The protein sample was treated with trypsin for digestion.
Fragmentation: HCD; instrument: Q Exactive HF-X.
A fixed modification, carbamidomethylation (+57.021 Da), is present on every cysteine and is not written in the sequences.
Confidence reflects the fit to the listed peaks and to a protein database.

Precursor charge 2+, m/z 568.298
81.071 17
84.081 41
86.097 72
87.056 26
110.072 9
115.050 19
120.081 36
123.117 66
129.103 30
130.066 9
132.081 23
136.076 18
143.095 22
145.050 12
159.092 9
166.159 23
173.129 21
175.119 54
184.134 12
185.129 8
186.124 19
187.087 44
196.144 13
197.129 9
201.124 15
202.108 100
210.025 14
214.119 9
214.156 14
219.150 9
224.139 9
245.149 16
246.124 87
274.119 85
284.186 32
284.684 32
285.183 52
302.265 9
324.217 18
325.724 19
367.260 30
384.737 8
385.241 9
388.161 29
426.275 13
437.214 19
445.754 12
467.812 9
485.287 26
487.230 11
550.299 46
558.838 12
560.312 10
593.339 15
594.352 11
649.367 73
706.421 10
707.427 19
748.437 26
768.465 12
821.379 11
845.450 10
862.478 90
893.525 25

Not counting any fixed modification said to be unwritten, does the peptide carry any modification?
No modification to report.

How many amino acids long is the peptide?
The peptide is 9 residues long.

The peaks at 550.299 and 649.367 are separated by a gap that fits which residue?
The residue mass of valine (V) is 99.068, which matches the gap of 99.068.

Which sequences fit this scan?
SWNVVLFDR
Reliability: 99%
Alternative assignments: nothing close

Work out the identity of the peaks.
y1 (175.12) | y3 (437.21) | y4 (550.30) | y5 (649.37) | y6 (748.44) | y7 (862.48) | b2 (274.12) | b3 (388.16) | b4 (487.23) | y7-17 (845.45) | a2 (246.12) | internal-NVVL (426.28) | immonium L/I (86.10) | immonium N (87.06) | immonium F (120.08) | immonium W (159.09)